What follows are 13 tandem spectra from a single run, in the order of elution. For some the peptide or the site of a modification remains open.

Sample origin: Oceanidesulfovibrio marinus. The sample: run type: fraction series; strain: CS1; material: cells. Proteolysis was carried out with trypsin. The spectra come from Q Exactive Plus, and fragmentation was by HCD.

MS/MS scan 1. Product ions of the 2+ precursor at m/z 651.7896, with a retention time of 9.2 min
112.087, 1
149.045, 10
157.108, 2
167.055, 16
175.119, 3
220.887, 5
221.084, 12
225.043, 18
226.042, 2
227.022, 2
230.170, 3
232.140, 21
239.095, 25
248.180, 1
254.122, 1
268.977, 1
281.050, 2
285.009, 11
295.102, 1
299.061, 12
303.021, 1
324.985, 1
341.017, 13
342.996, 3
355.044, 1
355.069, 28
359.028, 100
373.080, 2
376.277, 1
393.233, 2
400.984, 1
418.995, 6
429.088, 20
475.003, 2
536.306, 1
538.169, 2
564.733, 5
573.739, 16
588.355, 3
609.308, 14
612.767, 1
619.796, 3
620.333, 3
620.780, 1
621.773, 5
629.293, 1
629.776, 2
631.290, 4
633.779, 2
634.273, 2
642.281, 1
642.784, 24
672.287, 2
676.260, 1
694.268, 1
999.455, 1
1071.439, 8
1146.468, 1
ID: [+229.1629]-YTDMHGDGR + a sodium ion in place of a proton (+21.982 Da) (site open)
Estimated confidence: 0.90
Taxon: Oceanidesulfovibrio marinus
Observed mass: 1301.565 Da
Interpreted peaks: 175.119 -> y1+, 232.140 -> y2+, 694.268 -> y6+, 393.233 -> b1+, 609.308 -> b3+, 1071.439 -> b7+, 564.733 -> b8++, 157.108 -> y1-H2O+, 676.260 -> y6-H2O+, 642.784 -> p-H2O++, 112.087 -> Imm-R-NH3, 230.170 -> whole tag

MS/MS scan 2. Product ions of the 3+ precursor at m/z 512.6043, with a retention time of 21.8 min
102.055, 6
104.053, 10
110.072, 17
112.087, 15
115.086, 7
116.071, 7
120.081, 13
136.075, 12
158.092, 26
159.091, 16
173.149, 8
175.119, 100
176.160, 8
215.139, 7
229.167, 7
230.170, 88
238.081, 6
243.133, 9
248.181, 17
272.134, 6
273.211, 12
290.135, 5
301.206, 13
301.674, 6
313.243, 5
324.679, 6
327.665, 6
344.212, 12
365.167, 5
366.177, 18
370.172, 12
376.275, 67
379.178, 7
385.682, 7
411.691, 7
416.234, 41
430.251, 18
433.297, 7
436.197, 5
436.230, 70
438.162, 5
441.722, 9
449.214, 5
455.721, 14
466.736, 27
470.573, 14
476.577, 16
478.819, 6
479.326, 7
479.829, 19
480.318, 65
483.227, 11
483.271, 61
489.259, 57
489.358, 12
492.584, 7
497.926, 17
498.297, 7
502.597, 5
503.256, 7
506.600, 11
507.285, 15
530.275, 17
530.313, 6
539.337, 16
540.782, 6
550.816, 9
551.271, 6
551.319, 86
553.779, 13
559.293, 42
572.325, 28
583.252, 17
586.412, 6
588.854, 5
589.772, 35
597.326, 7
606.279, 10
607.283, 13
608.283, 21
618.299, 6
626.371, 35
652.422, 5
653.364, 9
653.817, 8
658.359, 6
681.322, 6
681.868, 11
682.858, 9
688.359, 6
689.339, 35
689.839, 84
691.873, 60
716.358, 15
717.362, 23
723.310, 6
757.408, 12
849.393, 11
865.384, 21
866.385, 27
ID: [+229.1629]-AEEVTESYK[+229.1629] + a sodium ion in place of a proton (+21.982 Da) (site open)
Estimated confidence: 0.90
Observed mass: 1534.791 Da
Interpreted peaks: 376.275 -> y1+, 539.337 -> y2+, 626.371 -> y3+, 489.259 -> y6++, 553.779 -> y7++, 618.299 -> y8++, 301.206 -> b1+, 430.251 -> b2+, 559.293 -> b3+, 658.359 -> b4+, 273.211 -> a1+, 506.600 -> p-H2O+++, 102.055 -> Imm-E, 136.075 -> Imm-Y, 230.170 -> whole tag

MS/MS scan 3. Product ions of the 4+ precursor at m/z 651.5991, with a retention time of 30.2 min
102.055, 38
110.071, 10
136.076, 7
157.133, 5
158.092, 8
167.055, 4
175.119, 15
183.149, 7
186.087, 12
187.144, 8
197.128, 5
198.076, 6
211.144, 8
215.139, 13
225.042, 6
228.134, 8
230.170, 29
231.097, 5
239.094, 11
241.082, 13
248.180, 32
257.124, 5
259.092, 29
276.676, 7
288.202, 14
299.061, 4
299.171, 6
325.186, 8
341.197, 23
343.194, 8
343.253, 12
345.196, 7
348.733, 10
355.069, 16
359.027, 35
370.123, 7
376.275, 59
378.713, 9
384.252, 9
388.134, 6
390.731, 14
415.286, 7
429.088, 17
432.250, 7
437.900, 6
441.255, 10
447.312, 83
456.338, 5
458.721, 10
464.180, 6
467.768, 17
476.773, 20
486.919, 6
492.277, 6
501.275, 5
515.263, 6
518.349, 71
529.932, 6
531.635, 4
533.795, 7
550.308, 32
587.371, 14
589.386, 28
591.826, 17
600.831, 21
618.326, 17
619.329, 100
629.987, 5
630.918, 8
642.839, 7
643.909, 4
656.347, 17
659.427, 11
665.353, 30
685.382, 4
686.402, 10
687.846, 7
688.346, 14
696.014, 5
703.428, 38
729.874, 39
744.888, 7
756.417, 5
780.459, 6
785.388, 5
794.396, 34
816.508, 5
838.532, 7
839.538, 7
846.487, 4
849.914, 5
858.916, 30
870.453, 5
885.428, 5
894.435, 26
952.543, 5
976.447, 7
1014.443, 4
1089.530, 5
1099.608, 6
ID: [+229.1629]-KGHEVTAFTEEEEAINAAAK[+229.1629]
Estimated confidence: 0.55
Not ruled out: K[+229.1629]GHEVTAFTEEEEAINAAAK[+229.1629], probability 0.40
These differ only in where the modification sits.
Taxon: Oceanidesulfovibrio marinus
Observed mass: 2602.367 Da
Interpreted peaks for the leading candidate: 376.275 -> y1+, 447.312 -> y2+, 518.349 -> y3+, 589.386 -> y4+, 703.428 -> y5+, 816.508 -> y6+, 415.286 -> b2+, 276.676 -> b3++, 341.197 -> b4++, 780.459 -> b5+, 390.731 -> b5++, 441.255 -> b6++, 952.543 -> b7+, 476.773 -> b7++, 1099.608 -> b8+, 550.308 -> b8++, 600.831 -> b9++, 665.353 -> b10++, 729.874 -> b11++, 486.919 -> b11+++, 794.396 -> b12++, 529.932 -> b12+++, 858.916 -> b13++, 894.435 -> b14++, 696.014 -> b17+++, 686.402 -> y5-NH3+, 432.250 -> b6-H2O++, 467.768 -> b7-H2O++, 591.826 -> b9-H2O++, 656.347 -> b10-H2O++, 785.388 -> b12-H2O++, 849.914 -> b13-H2O++, 885.428 -> b14-H2O++, 158.092 -> internal NA-CO, 186.087 -> internal NA, 228.134 -> internal IN, 231.097 -> internal TE, 241.082 -> internal EE-H2O, 257.124 -> internal NAA, 259.092 -> internal EE, 299.171 -> internal AIN, 370.123 -> internal EEE-H2O, 388.134 -> internal EEE, 102.055 -> Imm-E, 110.071 -> Imm-H, 230.170 -> whole tag

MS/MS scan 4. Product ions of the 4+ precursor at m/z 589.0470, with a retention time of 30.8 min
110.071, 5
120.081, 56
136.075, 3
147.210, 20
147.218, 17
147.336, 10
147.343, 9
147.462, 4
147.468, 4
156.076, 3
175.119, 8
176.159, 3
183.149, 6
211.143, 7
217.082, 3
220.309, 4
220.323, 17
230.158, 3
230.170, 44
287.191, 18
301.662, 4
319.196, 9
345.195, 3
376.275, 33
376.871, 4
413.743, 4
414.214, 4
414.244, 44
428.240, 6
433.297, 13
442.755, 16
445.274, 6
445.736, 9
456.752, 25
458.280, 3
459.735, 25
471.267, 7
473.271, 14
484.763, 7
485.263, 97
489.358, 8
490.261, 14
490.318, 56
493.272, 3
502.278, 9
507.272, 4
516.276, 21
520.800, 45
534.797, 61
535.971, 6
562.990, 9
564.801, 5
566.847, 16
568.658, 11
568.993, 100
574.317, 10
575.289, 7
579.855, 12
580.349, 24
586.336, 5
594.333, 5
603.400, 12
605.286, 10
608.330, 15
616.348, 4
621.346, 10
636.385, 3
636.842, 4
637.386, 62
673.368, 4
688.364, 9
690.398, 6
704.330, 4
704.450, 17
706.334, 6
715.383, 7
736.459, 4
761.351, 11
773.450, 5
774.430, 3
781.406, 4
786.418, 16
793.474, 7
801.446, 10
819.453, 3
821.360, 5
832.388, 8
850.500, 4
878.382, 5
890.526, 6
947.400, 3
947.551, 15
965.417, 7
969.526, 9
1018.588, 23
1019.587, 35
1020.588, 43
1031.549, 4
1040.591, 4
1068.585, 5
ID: [+229.1629]-VAHEN[+0.9840]HIPLFSGDTDSVER
Estimated confidence: 0.85
Modified residues: a TMT 6/10/11-plex tag on the N-terminus and deamidation on N5
Intensity explained: 17%
Observed mass: 2352.159 Da
Interpreted peaks: 175.119 -> y1+, 490.261 -> y4+, 605.286 -> y5+, 706.334 -> y6+, 821.360 -> y7+, 878.382 -> y8+, 965.417 -> y9+, 781.406 -> b5+, 459.735 -> b6++, 1031.549 -> b7+, 516.276 -> b7++, 564.801 -> b8++, 376.871 -> b8+++, 621.346 -> b9++, 947.400 -> y9-H2O+, 507.272 -> b7-H2O++, 110.071 -> Imm-H, 120.081 -> Imm-F, 230.170 -> whole tag

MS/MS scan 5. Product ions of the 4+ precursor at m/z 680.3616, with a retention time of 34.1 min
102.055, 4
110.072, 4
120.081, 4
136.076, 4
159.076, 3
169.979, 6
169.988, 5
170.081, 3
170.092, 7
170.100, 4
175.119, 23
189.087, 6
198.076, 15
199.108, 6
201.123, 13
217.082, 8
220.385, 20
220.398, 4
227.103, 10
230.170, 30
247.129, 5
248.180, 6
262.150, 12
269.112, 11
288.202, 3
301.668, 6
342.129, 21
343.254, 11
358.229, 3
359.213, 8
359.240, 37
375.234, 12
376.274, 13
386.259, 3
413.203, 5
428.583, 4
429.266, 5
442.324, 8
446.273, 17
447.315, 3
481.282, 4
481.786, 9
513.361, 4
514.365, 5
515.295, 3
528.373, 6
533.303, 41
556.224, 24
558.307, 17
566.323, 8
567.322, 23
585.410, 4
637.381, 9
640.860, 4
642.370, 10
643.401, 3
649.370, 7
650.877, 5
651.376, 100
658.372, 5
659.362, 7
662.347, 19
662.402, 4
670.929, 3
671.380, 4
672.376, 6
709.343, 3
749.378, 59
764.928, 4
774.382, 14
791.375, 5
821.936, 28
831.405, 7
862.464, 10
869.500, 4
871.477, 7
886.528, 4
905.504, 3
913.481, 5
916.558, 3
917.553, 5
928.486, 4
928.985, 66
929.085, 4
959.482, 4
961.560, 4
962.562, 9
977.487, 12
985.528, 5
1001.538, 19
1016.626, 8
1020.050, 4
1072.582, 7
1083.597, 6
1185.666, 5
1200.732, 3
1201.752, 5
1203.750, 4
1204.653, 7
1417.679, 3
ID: [+229.1629]-QAETN[+0.9840]GLK[+229.1629]PEDVDISESALSR
Estimated confidence: 0.99
Modified residues: a TMT 6/10/11-plex tag on the N-terminus, deamidation on N5 and a TMT 6/10/11-plex tag on K8
Intensity explained: 60%
Taxon: Oceanidesulfovibrio marinus
Observed mass: 2717.417 Da
Interpreted peaks: 175.119 -> y1+, 262.150 -> y2+, 375.234 -> y3+, 446.273 -> y4+, 533.303 -> y5+, 662.347 -> y6+, 749.378 -> y7+, 862.464 -> y8+, 977.487 -> y9+, 1417.679 -> y13+, 709.343 -> y13++, 358.229 -> b1+, 429.266 -> b2+, 558.307 -> b3+, 659.362 -> b4+, 774.382 -> b5+, 831.405 -> b6+, 651.376 -> b8++, 821.936 -> b11++, 871.477 -> b12++, 928.985 -> b13++, 985.528 -> b14++, 515.295 -> y5-H2O+, 959.482 -> y9-H2O+, 642.370 -> b8-H2O++, 159.076 -> internal SA, 189.087 -> internal TN[+0.9840]-CO, 199.108 -> internal PE-CO, 201.123 -> internal IS, 217.082 -> internal TN[+0.9840], 227.103 -> internal PE, 342.129 -> internal PED, 528.373 -> internal GLK[+229.1629], 556.224 -> internal PEDVD, 643.401 -> internal N[+0.9840]GLK[+229.1629], 102.055 -> Imm-E, 230.170 -> whole tag

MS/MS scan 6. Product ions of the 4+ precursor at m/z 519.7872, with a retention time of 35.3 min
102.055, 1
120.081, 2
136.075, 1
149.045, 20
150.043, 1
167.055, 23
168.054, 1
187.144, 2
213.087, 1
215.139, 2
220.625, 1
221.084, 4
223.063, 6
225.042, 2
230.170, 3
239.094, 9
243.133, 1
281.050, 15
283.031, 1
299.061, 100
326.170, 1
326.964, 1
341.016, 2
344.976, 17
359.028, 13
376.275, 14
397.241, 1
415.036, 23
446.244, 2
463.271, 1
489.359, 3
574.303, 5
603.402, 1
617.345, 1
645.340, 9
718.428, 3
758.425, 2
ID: [+229.1629]-TDQAIETLEQN[+0.9840]NIK[+229.1629]
Estimated confidence: 0.85
Modified residues: a TMT 6/10/11-plex tag on the N-terminus, deamidation on N11 and a TMT 6/10/11-plex tag on K14
Intensity explained: 15%
Taxon: Oceanidesulfovibrio marinus
Observed mass: 2075.120 Da
Interpreted peaks: 376.275 -> y1+, 489.359 -> y2+, 603.402 -> y3+, 718.428 -> y4+, 446.244 -> b2+, 574.303 -> b3+, 645.340 -> b4+, 758.425 -> b5+, 617.345 -> a4+, 102.055 -> Imm-E, 230.170 -> whole tag

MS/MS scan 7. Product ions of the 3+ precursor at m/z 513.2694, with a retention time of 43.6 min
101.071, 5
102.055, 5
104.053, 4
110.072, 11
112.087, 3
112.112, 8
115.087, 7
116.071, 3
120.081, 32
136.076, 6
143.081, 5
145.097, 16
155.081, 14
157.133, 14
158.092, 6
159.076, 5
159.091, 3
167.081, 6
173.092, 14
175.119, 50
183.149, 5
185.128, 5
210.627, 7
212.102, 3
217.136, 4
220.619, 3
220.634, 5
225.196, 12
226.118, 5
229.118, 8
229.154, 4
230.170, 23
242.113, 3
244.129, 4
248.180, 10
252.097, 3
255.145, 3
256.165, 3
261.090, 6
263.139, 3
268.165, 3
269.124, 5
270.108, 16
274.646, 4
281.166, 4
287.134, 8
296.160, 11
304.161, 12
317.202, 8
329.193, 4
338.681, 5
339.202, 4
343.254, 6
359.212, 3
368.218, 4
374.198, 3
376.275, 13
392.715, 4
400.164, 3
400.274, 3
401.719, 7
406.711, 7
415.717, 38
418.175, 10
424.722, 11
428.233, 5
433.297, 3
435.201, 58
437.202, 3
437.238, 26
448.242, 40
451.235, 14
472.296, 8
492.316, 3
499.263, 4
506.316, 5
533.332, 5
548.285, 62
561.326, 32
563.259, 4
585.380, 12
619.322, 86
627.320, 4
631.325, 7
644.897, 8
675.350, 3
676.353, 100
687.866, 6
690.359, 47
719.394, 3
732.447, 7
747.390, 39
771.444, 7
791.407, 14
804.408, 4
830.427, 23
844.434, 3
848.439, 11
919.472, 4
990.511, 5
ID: [+229.1629]-SMLDATAAIMER
Estimated confidence: 0.99
Modified residues: a TMT 6/10/11-plex tag on the N-terminus
Intensity explained: 64%
Taxon: Oceanidesulfovibrio marinus
Observed mass: 1536.786 Da
Interpreted peaks: 175.119 -> y1+, 304.161 -> y2+, 435.201 -> y3+, 548.285 -> y4+, 274.646 -> y4++, 619.322 -> y5+, 690.359 -> y6+, 791.407 -> y7+, 317.202 -> b1+, 448.242 -> b2+, 561.326 -> b3+, 676.353 -> b4+, 747.390 -> b5+, 848.439 -> b6+, 919.472 -> b7+, 990.511 -> b8+, 158.092 -> y1-NH3+, 287.134 -> y2-NH3+, 418.175 -> y3-NH3+, 844.434 -> y8-H2O+, 830.427 -> b6-H2O+, 533.332 -> a3+, 719.394 -> a5+, 115.087 -> internal AA-CO, 143.081 -> internal AA, 145.097 -> internal AT-CO, 155.081 -> internal AT-H2O, 157.133 -> internal AI-CO, 173.092 -> internal AT, 185.128 -> internal AI, 226.118 -> internal ATA-H2O, 229.118 -> internal LD, 244.129 -> internal ATA, 256.165 -> internal AAI, 261.090 -> internal ME, 102.055 -> Imm-E, 104.053 -> Imm-M, 112.087 -> Imm-R-NH3, 230.170 -> whole tag

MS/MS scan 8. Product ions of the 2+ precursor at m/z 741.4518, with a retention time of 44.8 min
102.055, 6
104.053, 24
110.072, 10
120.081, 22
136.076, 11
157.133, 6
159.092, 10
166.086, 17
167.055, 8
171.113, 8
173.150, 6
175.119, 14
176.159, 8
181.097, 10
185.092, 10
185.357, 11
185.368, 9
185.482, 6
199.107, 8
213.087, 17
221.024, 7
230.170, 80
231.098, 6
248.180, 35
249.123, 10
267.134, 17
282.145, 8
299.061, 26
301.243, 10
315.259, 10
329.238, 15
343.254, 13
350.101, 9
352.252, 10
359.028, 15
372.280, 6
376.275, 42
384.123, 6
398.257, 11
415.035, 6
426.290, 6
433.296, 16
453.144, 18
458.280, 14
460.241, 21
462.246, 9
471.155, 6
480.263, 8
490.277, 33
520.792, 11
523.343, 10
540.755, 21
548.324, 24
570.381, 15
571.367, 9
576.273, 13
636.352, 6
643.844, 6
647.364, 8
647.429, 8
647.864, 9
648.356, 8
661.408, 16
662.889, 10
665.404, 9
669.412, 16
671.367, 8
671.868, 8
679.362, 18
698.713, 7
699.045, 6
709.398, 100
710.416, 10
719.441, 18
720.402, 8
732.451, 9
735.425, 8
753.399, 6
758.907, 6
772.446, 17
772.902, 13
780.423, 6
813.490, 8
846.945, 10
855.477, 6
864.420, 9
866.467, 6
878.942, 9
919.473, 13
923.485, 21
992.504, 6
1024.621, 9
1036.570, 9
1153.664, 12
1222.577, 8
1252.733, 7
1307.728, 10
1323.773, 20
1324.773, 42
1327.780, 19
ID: [+229.1629]-VELLETGIK[+229.1629] with a sodium ion in place of a proton (+21.982 Da) (unlocalised)
Estimated confidence: 0.40
Observed mass: 1480.889 Da
Interpreted peaks: 376.275 -> y1+, 647.429 -> y4+, 1024.621 -> y7+, 1153.664 -> y8+, 329.238 -> b1+, 458.280 -> b2+, 571.367 -> b3+, 301.243 -> a1+, 732.451 -> p-H2O++, 102.055 -> Imm-E, 230.170 -> whole tag

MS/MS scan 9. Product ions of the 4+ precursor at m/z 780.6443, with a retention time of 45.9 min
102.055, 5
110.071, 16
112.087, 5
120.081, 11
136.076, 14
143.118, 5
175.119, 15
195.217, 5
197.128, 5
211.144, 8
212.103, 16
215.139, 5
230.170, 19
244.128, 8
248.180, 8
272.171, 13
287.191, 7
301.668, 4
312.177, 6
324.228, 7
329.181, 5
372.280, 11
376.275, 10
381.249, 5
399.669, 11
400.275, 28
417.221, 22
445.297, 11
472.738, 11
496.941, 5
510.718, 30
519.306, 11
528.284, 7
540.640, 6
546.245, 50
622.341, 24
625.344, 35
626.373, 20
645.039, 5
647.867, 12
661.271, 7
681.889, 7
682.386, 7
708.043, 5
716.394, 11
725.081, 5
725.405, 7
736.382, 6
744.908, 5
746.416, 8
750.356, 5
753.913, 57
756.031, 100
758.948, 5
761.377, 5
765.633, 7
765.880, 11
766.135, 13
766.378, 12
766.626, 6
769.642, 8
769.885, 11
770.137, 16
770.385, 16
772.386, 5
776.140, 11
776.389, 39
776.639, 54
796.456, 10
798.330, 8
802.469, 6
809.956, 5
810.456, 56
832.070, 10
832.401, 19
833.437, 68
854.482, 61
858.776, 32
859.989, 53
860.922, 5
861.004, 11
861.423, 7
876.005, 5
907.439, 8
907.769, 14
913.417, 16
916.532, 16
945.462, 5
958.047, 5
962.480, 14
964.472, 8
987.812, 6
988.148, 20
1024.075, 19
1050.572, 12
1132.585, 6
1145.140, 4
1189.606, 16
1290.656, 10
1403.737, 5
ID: not identified
Observed mass: 3118.548 Da

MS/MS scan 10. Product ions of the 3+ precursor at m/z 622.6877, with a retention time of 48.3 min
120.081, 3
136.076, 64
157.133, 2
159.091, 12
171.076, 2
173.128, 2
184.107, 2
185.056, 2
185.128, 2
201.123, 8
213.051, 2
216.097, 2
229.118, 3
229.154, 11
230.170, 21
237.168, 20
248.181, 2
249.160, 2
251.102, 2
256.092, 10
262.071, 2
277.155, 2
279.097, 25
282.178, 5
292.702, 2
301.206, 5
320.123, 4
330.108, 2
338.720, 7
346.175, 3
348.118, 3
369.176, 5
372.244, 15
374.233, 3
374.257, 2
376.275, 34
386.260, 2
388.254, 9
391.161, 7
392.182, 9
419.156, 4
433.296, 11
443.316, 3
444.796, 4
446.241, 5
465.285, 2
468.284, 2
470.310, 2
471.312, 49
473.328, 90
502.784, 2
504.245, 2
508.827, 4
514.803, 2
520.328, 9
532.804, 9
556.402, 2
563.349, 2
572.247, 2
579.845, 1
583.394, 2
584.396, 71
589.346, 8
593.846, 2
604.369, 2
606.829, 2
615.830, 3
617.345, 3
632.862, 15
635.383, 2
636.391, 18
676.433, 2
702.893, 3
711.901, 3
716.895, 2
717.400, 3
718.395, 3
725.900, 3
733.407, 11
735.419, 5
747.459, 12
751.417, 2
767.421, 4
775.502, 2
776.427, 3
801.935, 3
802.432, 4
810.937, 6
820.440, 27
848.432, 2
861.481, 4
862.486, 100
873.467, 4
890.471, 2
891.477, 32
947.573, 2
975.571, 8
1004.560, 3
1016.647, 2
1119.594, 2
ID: [+229.1629]-AAVLYDIAS[-18.0106]DYPK[+229.1629]
Estimated confidence: 0.60
Not ruled out: [+229.1629]-AAVLYDIASD[-18.0106]YPK[+229.1629], probability 0.30
These differ only in where the modification sits.
Taxon: Oceanidesulfovibrio marinus
Observed mass: 1865.041 Da
Interpreted peaks for the leading candidate: 376.275 -> y1+, 473.328 -> y2+, 237.168 -> y2++, 636.391 -> y3+, 751.417 -> y4+, 820.440 -> y5+, 891.477 -> y6+, 446.241 -> y6++, 1004.560 -> y7+, 502.784 -> y7++, 1119.594 -> y8+, 301.206 -> b1+, 372.244 -> b2+, 471.312 -> b3+, 584.396 -> b4+, 747.459 -> b5+, 862.486 -> b6+, 975.571 -> b7+, 733.407 -> y4-H2O+, 802.432 -> y5-H2O+, 873.467 -> y6-H2O+, 443.316 -> a3+, 556.402 -> a4+, 947.573 -> a7+, 157.133 -> internal IA-CO, 185.056 -> internal S[-18.0106]D, 185.128 -> internal IA, 201.123 -> internal DI-CO, 229.118 -> internal DI, 249.160 -> internal LY-CO, 251.102 -> internal YD-CO, 256.092 -> internal AS[-18.0106]D, 277.155 -> internal LY, 279.097 -> internal YD, 330.108 -> internal S[-18.0106]DY-H2O, 348.118 -> internal S[-18.0106]DY, 369.176 -> internal DIAS[-18.0106], 392.182 -> internal LYD, 419.156 -> internal AS[-18.0106]DY, 136.076 -> Imm-Y, 230.170 -> whole tag

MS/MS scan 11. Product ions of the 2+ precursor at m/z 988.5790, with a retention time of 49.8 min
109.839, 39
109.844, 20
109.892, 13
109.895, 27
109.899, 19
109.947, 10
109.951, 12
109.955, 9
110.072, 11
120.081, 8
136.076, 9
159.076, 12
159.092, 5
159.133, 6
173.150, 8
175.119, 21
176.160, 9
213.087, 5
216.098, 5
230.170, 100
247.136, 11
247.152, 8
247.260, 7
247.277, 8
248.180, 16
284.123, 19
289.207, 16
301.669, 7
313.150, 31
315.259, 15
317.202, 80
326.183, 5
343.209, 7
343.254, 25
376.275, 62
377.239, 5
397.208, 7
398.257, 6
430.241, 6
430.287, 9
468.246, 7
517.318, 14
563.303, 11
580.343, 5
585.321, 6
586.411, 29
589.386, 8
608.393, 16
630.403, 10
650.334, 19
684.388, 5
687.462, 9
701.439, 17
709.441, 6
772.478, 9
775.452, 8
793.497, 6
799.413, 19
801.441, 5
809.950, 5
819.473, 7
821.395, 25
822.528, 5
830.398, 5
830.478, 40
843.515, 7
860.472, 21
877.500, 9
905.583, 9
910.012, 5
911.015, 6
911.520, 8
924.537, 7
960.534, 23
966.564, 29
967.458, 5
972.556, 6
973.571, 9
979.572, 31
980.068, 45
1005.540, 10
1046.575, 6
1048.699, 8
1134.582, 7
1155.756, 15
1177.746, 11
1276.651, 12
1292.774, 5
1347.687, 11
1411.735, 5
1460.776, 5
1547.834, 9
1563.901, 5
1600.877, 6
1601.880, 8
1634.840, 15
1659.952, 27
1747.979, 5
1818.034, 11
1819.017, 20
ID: unassigned
Observed mass: 1975.143 Da

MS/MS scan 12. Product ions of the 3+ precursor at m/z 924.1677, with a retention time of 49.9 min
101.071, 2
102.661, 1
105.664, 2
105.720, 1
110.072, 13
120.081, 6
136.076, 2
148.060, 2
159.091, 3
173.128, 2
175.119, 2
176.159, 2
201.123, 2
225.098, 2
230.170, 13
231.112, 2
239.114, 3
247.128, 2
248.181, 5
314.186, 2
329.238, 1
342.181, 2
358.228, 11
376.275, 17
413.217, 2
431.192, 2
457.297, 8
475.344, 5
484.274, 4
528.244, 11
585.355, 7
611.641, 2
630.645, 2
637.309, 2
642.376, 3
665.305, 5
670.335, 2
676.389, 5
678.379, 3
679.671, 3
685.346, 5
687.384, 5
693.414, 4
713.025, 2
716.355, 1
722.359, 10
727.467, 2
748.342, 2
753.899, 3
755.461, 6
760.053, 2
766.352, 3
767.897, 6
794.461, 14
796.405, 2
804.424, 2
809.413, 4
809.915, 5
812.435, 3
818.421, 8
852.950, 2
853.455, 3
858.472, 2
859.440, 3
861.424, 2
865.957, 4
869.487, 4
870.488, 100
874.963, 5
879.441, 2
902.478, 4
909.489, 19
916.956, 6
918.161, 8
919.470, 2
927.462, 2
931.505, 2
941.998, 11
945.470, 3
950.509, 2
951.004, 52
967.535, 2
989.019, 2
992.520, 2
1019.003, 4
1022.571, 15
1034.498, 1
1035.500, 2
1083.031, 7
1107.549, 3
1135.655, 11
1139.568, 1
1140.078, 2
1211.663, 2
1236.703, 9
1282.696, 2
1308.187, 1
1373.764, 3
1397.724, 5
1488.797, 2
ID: [+229.1629]-QVQGIDPPFADHTLIDTW[+31.9898]VK[+229.1629]
Estimated confidence: 0.90
Modified residues: a TMT 6/10/11-plex tag on the N-terminus, dioxidation on W18 and a TMT 6/10/11-plex tag on K20
Intensity explained: 77%
Taxon: Oceanidesulfovibrio marinus
Observed mass: 2769.481 Da
Interpreted peaks: 376.275 -> y1+, 475.344 -> y2+, 693.414 -> y3+, 794.461 -> y4+, 909.489 -> y5+, 1022.571 -> y6+, 1135.655 -> y7+, 1236.703 -> y8+, 1373.764 -> y9+, 687.384 -> y9++, 1488.797 -> y10+, 902.478 -> y13++, 951.004 -> y14++, 358.228 -> b1+, 457.297 -> b2+, 585.355 -> b3+, 642.376 -> b4+, 755.461 -> b5+, 870.488 -> b6+, 967.535 -> b7+, 1211.663 -> b9+, 1282.696 -> b10+, 1397.724 -> b11+, 767.897 -> b12++, 818.421 -> b13++, 874.963 -> b14++, 931.505 -> b15++, 989.019 -> b16++, 676.389 -> y3-NH3+, 678.379 -> y9-H2O++, 941.998 -> y14-H2O++, 853.455 -> b6-NH3+, 950.509 -> b7-NH3+, 809.413 -> b13-H2O++, 865.957 -> b14-H2O++, 1139.568 -> b18-H2O++, 727.467 -> a5+, 918.161 -> p-H2O+++, 239.114 -> internal HT, 342.181 -> internal PPF, 413.217 -> internal PPFA, 431.192 -> internal PFAD, 528.244 -> internal PPFAD, 665.305 -> internal PPFADH, 101.071 -> Imm-Q, 110.072 -> Imm-H, 120.081 -> Imm-F, 159.091 -> Imm-W, 230.170 -> whole tag, 809.915 -> b13-H2O++ iso1, 1140.078 -> b18-H2O++ iso1

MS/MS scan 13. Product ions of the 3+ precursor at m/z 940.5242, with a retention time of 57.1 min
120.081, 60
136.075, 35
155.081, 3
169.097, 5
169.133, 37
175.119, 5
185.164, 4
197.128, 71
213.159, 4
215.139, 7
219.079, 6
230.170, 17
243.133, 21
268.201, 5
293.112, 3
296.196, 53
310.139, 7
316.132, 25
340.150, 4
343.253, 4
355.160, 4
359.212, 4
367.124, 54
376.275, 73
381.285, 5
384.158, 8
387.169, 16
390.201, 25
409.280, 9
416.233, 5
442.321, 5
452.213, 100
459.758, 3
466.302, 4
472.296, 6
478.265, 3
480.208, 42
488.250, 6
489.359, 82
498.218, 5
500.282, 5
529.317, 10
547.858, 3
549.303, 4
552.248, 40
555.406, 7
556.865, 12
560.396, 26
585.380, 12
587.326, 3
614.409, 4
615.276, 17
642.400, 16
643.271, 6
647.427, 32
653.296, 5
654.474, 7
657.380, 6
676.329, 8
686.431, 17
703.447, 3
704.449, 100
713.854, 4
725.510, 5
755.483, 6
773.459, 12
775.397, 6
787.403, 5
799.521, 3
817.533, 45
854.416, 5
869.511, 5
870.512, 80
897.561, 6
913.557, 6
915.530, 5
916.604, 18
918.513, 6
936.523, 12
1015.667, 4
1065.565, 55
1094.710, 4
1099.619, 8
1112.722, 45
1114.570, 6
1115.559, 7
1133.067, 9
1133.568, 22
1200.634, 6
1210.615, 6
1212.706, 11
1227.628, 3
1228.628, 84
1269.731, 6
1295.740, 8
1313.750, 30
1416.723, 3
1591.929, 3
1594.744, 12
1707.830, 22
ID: [+229.1629]-ELLTSYEYPGD[-18.0106]DIPVVLGSALK[+229.1629]
Estimated confidence: 0.45
Not ruled out: [+229.1629]-ELLTSYEYPGDD[-18.0106]IPVVLGSALK[+229.1629], probability 0.45
These differ only in where the modification sits.
Taxon: Oceanidesulfovibrio marinus
Observed mass: 2818.551 Da
Interpreted peaks for the leading candidate: 376.275 -> y1+, 489.359 -> y2+, 560.396 -> y3+, 647.427 -> y4+, 704.449 -> y5+, 817.533 -> y6+, 916.604 -> y7+, 1015.667 -> y8+, 1112.722 -> y9+, 556.865 -> y9++, 1591.929 -> y14+, 359.212 -> b1+, 472.296 -> b2+, 585.380 -> b3+, 686.431 -> b4+, 773.459 -> b5+, 936.523 -> b6+, 1065.565 -> b7+, 1228.628 -> b8+, 1594.744 -> b12+, 1707.830 -> b13+, 799.521 -> y6-H2O+, 1094.710 -> y9-H2O+, 547.858 -> y9-H2O++, 918.513 -> b6-H2O+, 1210.615 -> b8-H2O+, 1200.634 -> a8+, 155.081 -> internal PG, 169.133 -> internal PV-CO, 185.164 -> internal VL-CO, 197.128 -> internal PV, 213.159 -> internal VL, 215.139 -> internal LT, 293.112 -> internal YE, 296.196 -> internal PVV, 367.124 -> internal PGD[-18.0106]D, 409.280 -> internal IPVV, 466.302 -> internal PVVLG, 480.208 -> internal PGD[-18.0106]DI, 136.075 -> Imm-Y, 230.170 -> whole tag